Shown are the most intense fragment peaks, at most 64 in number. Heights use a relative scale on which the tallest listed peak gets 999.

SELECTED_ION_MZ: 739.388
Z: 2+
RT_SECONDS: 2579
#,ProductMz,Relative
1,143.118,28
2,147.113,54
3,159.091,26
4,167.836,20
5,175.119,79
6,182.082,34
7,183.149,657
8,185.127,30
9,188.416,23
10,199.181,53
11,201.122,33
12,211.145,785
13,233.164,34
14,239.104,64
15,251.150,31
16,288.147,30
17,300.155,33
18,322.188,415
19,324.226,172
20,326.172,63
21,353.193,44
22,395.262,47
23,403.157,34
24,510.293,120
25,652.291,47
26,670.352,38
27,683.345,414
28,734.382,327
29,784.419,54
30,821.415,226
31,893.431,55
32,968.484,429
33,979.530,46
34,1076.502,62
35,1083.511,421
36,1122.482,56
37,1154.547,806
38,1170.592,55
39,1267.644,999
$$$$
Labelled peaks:
m/z 175.119: y1 +R
m/z 322.188: y2 +F
m/z 734.382: y6
m/z 821.415: y7 +S
m/z 968.484: y8 +F
m/z 1083.511: y9 +D
m/z 1154.547: y10 +A
m/z 1267.644: y11 +I
m/z 211.145: b2 +PI
m/z 324.226: b3 +I
m/z 395.262: b4 +A
m/z 510.293: b5 +D
m/z 183.149: a2
m/z 185.127: internal IA
m/z 201.122: internal VT
m/z 300.155: internal IAD
Plausible peptides:
1. PIIADFSPVTDFR (0.99)
Modified residues: none | Calculated monoisotopic mass: 1476.7613 Da | Observed mass: 1476.761 Da

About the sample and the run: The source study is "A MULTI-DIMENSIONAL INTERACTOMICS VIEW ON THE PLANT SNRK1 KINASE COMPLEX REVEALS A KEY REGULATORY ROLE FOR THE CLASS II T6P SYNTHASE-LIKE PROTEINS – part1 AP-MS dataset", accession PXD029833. Sample origin: Arabidopsis thaliana. Cleavage enzyme: trypsin.